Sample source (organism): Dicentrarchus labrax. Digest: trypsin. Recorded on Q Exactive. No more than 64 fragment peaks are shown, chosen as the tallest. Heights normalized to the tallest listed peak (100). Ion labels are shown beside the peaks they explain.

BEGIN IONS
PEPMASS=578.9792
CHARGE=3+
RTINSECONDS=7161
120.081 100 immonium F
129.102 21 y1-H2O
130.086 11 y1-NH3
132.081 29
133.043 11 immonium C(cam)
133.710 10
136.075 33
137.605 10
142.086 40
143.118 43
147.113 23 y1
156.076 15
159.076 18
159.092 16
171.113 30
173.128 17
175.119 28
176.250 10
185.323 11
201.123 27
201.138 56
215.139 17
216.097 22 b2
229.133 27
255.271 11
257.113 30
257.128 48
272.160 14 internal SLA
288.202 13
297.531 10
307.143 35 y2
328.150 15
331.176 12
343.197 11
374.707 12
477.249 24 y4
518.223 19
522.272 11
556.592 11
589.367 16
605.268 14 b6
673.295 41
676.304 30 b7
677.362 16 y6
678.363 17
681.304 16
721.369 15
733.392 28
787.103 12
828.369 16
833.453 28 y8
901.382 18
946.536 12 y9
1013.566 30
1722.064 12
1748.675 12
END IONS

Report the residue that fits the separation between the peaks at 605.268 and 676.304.
Difference 71.036, in line with alanine (A) (residue mass 71.037).

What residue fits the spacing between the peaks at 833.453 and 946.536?
The interval measures 113.083 and matches leucine or isoleucine (L/I), residue mass 113.084.

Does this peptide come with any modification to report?
Yes - carbamidomethylation on C16.

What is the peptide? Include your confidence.
SQFGANAILGVSLAVC[+57.0215]K - 99%

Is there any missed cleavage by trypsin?
Missed cleavages: none.

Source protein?
Beta-enolase (A0A8C4E093), residues 131 to 147 (other genes whose proteins hold it: 1).

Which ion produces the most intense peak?
m/z 120.081 represents immonium F, namely the immonium ion of phenylalanine.